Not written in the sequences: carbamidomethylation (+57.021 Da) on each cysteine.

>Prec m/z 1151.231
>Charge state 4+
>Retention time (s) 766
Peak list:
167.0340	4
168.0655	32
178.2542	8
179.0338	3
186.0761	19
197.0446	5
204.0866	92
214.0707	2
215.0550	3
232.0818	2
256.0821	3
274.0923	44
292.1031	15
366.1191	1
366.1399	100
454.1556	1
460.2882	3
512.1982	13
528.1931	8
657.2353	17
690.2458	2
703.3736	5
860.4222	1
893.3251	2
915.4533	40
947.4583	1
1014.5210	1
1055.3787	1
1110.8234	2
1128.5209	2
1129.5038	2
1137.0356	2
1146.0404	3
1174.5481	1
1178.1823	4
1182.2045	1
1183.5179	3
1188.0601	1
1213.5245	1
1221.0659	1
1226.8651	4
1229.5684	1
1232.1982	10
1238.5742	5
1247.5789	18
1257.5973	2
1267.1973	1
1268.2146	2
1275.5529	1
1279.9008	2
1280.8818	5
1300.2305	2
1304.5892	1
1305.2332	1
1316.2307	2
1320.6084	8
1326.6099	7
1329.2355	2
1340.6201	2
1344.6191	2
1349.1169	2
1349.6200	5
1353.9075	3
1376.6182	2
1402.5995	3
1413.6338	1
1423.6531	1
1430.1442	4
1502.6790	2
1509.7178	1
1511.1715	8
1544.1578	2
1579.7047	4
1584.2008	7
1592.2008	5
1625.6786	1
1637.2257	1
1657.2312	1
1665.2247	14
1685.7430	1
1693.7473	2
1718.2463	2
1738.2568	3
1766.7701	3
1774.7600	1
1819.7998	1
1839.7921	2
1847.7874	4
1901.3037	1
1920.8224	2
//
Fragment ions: none
Candidate: unknown

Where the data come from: The sample was taken from Homo sapiens. The proteins underwent trypsin digestion. Data were collected with HCD fragmentation on Orbitrap Fusion Lumos.